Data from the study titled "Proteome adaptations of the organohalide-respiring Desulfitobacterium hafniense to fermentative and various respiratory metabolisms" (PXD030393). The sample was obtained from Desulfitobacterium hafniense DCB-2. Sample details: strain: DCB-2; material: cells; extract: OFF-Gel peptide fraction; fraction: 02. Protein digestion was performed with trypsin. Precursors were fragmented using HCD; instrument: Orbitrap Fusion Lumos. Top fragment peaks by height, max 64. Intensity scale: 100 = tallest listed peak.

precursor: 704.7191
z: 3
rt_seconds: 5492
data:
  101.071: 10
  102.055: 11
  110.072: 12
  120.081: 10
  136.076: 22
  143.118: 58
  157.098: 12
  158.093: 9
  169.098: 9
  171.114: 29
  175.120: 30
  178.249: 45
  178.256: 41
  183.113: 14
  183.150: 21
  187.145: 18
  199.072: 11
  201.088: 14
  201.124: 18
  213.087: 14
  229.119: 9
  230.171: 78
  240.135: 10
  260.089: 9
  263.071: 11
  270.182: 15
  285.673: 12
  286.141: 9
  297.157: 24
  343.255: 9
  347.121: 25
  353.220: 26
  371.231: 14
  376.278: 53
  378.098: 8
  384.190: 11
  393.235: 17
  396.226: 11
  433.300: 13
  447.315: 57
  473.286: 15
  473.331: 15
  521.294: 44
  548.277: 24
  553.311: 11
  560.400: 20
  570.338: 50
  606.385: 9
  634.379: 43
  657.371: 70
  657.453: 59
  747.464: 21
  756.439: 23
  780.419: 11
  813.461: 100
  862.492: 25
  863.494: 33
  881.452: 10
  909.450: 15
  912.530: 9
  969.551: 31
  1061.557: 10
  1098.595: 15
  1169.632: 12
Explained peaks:
| m/z | ion |
|---|---|
| 175.120 | y1 |
| 473.286 | y4 |
| 570.338 | y5 |
| 285.673 | y5^2 |
| 657.371 | y6 |
| 756.439 | y7 |
| 813.461 | y8 |
| 912.530 | y9 |
| 969.551 | y10 |
| 1098.595 | y11 |
| 1169.632 | y12 |
| 171.114 | b2 |
| 270.182 | b3 |
| 371.231 | b4 |
| 158.093 | y1-NH3 |
| 553.311 | y5-NH3 |
| 353.220 | b4-H2O |
| 143.118 | a2 |
| 260.089 | int. SGD |
| 286.141 | int. GDI |
| 297.157 | int. PAQ |
| 347.121 | int. SSGD |
| 384.190 | int. SPAQ |
| 396.226 | int. PAQV |
| 101.071 | imm(Q) |
| 102.055 | imm(E) |
Candidates:
* GIVTISSGDIAEGVGVSPAQVR, 99%
Mods: none | Calculated mass: 2111.1222 Da | Precursor error: +6.3 ppm | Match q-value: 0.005 | Source protein: Redox-sensing transcriptional repressor Rex (rex, B8FVF9)